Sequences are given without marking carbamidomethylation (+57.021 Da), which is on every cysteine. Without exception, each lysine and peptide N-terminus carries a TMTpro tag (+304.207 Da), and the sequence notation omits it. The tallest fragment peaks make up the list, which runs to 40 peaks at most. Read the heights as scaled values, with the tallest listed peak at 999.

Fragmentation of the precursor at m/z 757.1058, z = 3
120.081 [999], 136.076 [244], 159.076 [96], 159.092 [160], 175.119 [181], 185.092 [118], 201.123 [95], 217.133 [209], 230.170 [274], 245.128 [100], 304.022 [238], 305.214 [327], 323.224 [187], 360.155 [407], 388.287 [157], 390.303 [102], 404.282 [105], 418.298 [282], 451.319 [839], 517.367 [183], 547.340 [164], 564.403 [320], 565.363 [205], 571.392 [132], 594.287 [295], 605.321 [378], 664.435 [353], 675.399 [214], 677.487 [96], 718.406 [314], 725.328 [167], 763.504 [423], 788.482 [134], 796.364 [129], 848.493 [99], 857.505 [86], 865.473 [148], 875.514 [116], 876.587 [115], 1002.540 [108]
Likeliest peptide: IVFVLCSALNPWNK
How sure: secure
Formula: C94[13C]14H171N21[15N]4O25S; Bond coverage: 8 of 13; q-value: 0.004; Source protein: 4-hydroxyphenylpyruvate dioxygenase (Hpd, P32755); Taxon: Rattus norvegicus; Precursor neutral mass: 2268.296 Da
Ion assignments:
451.32,y1
565.36,y2
848.49,y4
418.30,b1
517.37,b2
664.44,b3
763.50,b4
876.59,b5
390.30,a1
159.08,int. SA
120.08,F immonium
159.09,W immonium
305.21,tag ion

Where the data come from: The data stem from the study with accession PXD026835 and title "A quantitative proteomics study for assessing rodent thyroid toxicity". Source organism: Rattus norvegicus. Sample conditions: strain: Wistar (RjHan:WI), male; material: liver; fraction: 2. Enzymatic digestion was performed using trypsin. Fragmentation: HCD; instrument: Q Exactive HF.